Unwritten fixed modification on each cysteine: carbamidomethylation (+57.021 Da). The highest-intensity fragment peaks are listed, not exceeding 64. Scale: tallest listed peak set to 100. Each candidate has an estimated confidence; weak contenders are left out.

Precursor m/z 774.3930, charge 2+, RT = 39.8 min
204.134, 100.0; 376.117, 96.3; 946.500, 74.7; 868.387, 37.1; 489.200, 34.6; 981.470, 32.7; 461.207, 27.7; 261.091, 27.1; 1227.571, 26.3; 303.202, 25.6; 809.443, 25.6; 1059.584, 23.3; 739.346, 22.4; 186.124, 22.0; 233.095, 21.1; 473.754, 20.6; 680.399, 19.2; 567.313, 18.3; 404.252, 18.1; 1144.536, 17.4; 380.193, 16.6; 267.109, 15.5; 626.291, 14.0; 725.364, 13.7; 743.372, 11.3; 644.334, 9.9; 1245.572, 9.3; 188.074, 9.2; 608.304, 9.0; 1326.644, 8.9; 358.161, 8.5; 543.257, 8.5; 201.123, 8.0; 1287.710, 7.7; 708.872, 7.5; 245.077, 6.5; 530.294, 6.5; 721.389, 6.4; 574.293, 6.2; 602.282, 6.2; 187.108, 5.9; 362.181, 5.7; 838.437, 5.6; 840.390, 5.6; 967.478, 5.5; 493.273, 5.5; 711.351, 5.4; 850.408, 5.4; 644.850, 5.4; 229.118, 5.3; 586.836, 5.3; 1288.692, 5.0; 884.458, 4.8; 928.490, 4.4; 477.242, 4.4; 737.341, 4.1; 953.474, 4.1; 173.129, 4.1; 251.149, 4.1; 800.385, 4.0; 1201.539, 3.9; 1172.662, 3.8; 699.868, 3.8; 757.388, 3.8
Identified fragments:
- int TV-28, 173.129
- y2-18, 186.124
- y2-17, 187.108
- int TV, 201.123
- y2, 204.134
- int DL, 229.118
- a2, 233.095
- int ED, 245.077
- int IH, 251.149
- b2, 261.091
- int HE, 267.109
- y3, 303.202
- int EDL, 358.161
- int IHE-18, 362.181
- b3, 376.117
- int IHE, 380.193
- y4, 404.252
- a4, 461.207
- y8^2, 473.754
- b4, 489.200
- y9^2, 530.294
- int HEIY, 543.257
- y5, 567.313
- a5, 574.293
- y10^2, 586.836
- b5, 602.282
- y6, 680.399
- y12-18^2, 699.868
- y12^2, 708.872
- a6, 711.351
- b6, 739.346
- y7, 809.443
- a7, 840.390
- b7, 868.387
- y8-18, 928.490
- y8, 946.500
- a8, 953.474
- b8, 981.470
- y9, 1059.584
- b9, 1144.536
- y10, 1172.662
- b10-18, 1227.571
- b10, 1245.572
- y11, 1287.710
- b11-18, 1326.644
Leading candidate: MEDLIHEIYTVGK (0.99)
Formula: C69H110N16O22S | Monoisotopic mass: 1546.7701 Da | Precursor mass error: +0.9 ppm | Bonds covered: 11 of 12 | Protein's organism: Homo sapiens | Cleavage: one end was not made by the enzyme

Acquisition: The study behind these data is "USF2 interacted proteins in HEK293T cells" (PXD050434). Organism: Homo sapiens. Recorded for this sample: strain: HEK293T; material: cells; genotype: overexpression of GFP-USF2; treatment: GFP-Trap pull-down (bait GFP-USF2); extract: GFP-Trap eluate. Protease: trypsin. Mass spectrometer Orbitrap Exploris 240, fragmentation HCD.